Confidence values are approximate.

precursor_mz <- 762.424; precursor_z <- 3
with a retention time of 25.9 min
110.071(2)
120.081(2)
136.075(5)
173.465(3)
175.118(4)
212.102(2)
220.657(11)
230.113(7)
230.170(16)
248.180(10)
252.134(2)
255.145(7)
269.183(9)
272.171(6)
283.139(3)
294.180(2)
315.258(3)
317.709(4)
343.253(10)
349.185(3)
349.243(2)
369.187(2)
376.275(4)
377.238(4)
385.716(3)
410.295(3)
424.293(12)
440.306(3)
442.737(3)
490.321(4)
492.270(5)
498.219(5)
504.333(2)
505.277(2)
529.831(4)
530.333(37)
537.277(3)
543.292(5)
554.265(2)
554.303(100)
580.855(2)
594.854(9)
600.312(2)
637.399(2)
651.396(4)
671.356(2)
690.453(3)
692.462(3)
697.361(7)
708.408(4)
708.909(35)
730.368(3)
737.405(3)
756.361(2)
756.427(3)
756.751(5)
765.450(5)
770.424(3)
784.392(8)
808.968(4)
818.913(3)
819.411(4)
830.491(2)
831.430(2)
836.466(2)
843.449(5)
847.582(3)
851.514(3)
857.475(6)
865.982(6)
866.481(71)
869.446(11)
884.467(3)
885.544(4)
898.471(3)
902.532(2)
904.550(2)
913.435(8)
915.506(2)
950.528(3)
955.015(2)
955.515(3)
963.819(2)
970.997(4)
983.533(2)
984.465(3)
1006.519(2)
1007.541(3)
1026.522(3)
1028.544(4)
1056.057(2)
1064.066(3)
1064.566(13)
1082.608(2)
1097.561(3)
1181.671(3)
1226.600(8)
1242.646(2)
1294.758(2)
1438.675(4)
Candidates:
#1 [+229.1629]-FLK[+229.1629]PDELDLSDPANPR [very strong]
Molecular formula: C97[13C]8H167N23[15N]2O31; Theoretical neutral mass: 2284.2469 Da; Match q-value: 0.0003; Protein match: leucine--tRNA ligase (CTHT_0067600, G0SGU5)
Peak labels:
120.081,imm F
175.118,y1
212.102,int NP
230.170,cleaved tag
255.145,y2-NH3
272.171,y2
283.139,int PAN
349.243,a1
369.187,y3-NH3
377.238,b1
424.293,b3(2+)
490.321,b2
530.333,b5(2+)
537.277,y5-NH3
554.303,y5
594.854,b6(2+)
651.396,b7(2+)
708.909,b8(2+)
756.361,y7
756.751,p-NH3(3+)
765.450,b9(2+)
808.968,b10(2+)
847.582,b3
857.475,b11-H2O(2+)
866.481,b11(2+)
869.446,y8
898.471,y14(2+)
950.528,b13(2+)
955.015,y15(2+)
955.515,y15(2+) isotope
984.465,y9
1007.541,b14(2+)
1097.561,y10
1226.600,y11
1438.675,y13

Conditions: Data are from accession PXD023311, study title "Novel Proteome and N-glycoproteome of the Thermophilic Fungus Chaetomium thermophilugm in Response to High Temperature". Material from Thermochaetoides thermophila was analysed. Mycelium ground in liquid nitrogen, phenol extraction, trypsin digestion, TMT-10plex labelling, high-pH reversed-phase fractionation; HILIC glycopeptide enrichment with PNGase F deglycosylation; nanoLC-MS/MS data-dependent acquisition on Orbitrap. Conditions of this sample: strain: CGMCC 3.17990; material: mycelium; medium: CCM medium; time: 3 days growth; temperature: 30, 50 and 55 °C mixed in one TMT set; fraction: 17. Proteins were subjected to digestion with trypsin. Acquisition: HCD on Q Exactive Plus.